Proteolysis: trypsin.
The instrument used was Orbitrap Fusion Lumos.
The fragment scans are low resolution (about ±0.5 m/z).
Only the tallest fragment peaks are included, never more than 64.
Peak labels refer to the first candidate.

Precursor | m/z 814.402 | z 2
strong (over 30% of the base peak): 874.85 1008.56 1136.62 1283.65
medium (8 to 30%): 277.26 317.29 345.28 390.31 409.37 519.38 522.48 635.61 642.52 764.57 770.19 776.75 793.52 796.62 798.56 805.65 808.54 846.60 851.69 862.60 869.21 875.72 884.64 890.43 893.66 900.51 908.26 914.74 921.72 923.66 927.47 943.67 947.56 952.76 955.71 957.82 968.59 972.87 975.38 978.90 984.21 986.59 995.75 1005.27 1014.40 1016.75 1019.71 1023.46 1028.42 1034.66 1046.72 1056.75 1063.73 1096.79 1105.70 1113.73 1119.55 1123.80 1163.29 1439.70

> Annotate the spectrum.
- a4, 317.29
- b4, 345.28
- y3, 409.37
- y4, 522.48
- y10^2+, 642.52
- y6, 764.57
- precursor-18^2+, 805.65
- y7, 893.66
- b9-18, 975.38
- y8, 1008.56
- y9-17, 1119.55
- y9, 1136.62
- y10, 1283.65
- y12, 1439.70

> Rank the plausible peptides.
STGVFQDEELLFSR
Assignment confidence: 0.99
Next best: n/a

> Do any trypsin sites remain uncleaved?
None.

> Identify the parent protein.
WASH complex subunit 2A-like isoform X1 (LOC110087776, A0A6J0UX68), residues 766 to 779.